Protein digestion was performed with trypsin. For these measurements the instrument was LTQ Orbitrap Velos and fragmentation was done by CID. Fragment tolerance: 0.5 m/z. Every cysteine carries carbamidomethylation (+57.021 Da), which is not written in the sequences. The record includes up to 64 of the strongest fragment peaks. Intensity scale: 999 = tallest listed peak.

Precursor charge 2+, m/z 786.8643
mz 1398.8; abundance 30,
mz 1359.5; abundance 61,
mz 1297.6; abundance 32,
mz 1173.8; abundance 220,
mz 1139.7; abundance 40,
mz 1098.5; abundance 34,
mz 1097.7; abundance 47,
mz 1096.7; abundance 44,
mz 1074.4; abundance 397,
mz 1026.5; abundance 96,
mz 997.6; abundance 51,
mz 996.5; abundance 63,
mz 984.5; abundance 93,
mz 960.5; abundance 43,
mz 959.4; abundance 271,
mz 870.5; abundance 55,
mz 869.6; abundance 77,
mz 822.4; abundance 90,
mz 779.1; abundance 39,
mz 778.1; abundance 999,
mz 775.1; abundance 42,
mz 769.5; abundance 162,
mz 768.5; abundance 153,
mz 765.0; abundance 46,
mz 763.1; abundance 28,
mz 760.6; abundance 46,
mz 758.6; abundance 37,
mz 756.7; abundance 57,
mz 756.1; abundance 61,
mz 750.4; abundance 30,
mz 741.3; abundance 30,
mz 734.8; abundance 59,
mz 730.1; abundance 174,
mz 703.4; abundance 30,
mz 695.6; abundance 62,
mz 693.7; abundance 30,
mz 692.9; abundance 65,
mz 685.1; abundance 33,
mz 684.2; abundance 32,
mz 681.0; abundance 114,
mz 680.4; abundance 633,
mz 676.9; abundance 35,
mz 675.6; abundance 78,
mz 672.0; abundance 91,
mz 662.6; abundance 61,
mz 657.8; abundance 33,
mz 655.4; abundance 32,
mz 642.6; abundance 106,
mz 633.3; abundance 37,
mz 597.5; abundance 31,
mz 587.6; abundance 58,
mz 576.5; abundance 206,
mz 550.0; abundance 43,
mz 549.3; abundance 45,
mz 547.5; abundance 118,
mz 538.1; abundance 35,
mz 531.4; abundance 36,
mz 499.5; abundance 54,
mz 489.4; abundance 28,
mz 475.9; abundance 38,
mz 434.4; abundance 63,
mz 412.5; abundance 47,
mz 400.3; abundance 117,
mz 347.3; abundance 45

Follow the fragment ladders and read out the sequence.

For the precursor at m/z 786.8643 in charge state 2+, the neutral mass is 1571.714 Da.

y ladder, starting at 19.018 for water plus a proton, read from the C-terminus:
y ion 347.3: +328.3 = residues not identified by this step
y ion 434.4: +87.1 = S
y ion 547.5: +113.1 = L/I
y ion 822.4: +274.9 = a gap consistent with C(+57.02) + D, or F + K/Q, or K/Q + M(+15.99)
y ion 959.4: +137.0 = H
y ion 1074.4: +115.0 = D
y ion 1173.8: +99.4 = V
y ion 1359.5: +185.7 = W
Delta (MH+ - last y): 213.2 = a gap consistent with G + R, or N + V

b ions: N-terminus first, starting mass one proton (1.007):
b ion 400.3: +399.3 = residues not identified by this step
b ion 499.5: +99.2 = V
b ion 1026.5: +527.0 = residues not identified by this step
b ion 1139.7: +113.2 = L/I
b ion 1297.6: +157.9 = a gap consistent with A + S, or G + T
b ion 1398.8: +101.2 = T
The whole peptide (MH+ - H2O) lies 155.9 above the last b ion, matching R

From b 1297.6, y 347.3 and the neutral mass: 71.2 = A

Result: [213.2 Da]WVDH[274.9 Da]LSATR, incomplete where a mass is shown. Leu and Ile weigh the same, so both are written L.

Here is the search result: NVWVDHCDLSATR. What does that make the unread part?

213.2 Da is NV, whose residues add up to 213.111.
274.9 Da is C(cam)D, whose residues add up to 275.058.
Total: 1571.715 Da calculated, 1571.714 Da from the precursor.

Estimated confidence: 99%
Peak annotations: 347.3: y3, 434.4: y4, 547.5: y5, 822.4: y7, 959.4: y8, 1074.4: y9, 1173.8: y10, 1359.5: y11, 680.4: y11^2+, 730.1: y12^2+, 400.3: b3, 499.5: b4, 1026.5: b8, 1139.7: b9, 1297.6: b11, 1398.8: b12, 597.5: b5-17, 778.1: precursor-18^2+, 960.5: y8 M+1